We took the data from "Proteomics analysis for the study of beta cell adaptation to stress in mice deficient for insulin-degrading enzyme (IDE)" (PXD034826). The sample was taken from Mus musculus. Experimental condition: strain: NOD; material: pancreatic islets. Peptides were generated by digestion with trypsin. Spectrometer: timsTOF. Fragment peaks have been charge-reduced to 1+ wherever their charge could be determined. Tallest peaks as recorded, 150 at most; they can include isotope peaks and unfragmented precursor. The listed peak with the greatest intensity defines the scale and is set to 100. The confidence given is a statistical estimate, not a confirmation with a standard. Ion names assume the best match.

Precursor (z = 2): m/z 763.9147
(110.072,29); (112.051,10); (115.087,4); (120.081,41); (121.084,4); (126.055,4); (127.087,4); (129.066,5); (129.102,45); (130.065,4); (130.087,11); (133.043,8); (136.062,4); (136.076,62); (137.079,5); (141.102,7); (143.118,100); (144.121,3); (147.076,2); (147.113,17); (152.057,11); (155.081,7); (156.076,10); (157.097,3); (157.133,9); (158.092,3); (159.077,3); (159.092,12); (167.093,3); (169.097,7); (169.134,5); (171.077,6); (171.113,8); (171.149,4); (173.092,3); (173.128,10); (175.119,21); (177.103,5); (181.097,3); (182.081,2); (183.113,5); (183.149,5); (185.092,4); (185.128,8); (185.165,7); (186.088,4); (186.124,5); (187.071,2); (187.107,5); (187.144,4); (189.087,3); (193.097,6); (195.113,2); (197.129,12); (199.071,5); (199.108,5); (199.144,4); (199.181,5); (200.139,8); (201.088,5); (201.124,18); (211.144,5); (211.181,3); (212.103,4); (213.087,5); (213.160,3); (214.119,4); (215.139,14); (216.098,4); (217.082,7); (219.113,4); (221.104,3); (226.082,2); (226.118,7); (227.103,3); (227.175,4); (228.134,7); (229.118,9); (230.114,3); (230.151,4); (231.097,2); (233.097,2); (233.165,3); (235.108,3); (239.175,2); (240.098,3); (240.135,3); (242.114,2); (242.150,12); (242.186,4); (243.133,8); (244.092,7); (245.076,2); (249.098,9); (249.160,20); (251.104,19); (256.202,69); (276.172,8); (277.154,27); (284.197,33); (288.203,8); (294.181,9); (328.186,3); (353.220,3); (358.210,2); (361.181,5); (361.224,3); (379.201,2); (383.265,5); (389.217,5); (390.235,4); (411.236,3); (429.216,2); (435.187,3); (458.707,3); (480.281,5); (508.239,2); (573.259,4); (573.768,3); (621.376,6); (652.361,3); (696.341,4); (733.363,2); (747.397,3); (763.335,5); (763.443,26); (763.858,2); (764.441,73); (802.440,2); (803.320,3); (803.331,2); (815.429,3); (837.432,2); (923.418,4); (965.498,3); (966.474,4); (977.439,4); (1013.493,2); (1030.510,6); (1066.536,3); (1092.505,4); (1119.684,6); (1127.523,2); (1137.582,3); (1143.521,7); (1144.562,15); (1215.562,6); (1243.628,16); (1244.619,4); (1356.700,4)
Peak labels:
ion	m/z
y1 +K	147.113
y2 +F	294.181
y4 +SV	480.281
y6 +TA	652.361
y7 +Y	815.429
y9 +SQ	1030.510
y10 +N	1144.562
y11 +V	1243.628
b1 +(cam)-I	171.113
b2 +L	284.197
b3 +V	383.265
y1-H2O	129.102
y1-NH3	130.087
y2-H2O	276.172
y2-NH3	277.154
y9-NH3	1013.493
a1	143.118
a2	256.202
internal-TA-H2O	155.081
internal-AS	159.077
internal-SV-H2O	169.097
internal-TA	173.092
internal-LV-CO	185.165
internal-VN-CO	186.124
internal-SV	187.107
internal-LV	213.160
internal-VN	214.119
internal-SQ	216.098
imm(F)	120.081
imm(Y)	136.076
imm(F) M+1	121.084
imm(Y) M+1	137.079
a1 M+1	144.121
Possible sequences: {"(cam)-ILVNSQYTASVFK": 0.85, "anything else": 0.15}
Error: +0.5 ppm
Bonds covered: 9 of 12
Taxon: Mus musculus
Observed mass: 1525.815 Da
Order not shown by the fragments: S5-Q6, T8-A9, S10-V11